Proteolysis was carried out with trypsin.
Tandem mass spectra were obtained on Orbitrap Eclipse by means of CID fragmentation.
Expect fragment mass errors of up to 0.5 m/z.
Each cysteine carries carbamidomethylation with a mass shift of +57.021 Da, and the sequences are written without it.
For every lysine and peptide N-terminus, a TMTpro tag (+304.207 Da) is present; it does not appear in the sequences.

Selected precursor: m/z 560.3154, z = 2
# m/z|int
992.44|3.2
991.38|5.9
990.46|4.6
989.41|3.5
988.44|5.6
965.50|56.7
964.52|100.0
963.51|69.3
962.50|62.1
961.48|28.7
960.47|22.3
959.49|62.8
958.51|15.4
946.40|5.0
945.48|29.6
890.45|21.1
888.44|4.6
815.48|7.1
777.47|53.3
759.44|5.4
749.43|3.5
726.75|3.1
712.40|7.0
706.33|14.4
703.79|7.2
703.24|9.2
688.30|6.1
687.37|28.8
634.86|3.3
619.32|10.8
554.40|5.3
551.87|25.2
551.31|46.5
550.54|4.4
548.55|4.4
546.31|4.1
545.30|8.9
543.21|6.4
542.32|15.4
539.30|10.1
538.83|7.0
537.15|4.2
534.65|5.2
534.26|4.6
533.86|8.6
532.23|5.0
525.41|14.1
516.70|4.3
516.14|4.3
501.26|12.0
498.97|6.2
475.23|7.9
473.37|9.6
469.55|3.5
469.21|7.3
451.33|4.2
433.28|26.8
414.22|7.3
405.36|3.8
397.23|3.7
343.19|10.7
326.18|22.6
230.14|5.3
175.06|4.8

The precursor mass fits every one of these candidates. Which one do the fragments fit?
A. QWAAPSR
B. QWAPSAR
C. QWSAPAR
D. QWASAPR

Choice C (QWSAPAR).

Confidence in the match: near certain, 99%
Ion assignments:
- 777.47: b4
- 551.31: precursor-H2O²⁺
- 945.48: b6
- 687.37: y6
- 433.28: b1
- 326.18: y3-NH3
- 706.33: b3
- 501.26: y5
- 619.32: b2
- 343.19: y3
- 414.22: y4
- 759.44: b4-H2O
- 946.40: b6 isotope
- 175.06: y1
- 405.36: a1
- 397.23: y4-NH3
- 749.43: a4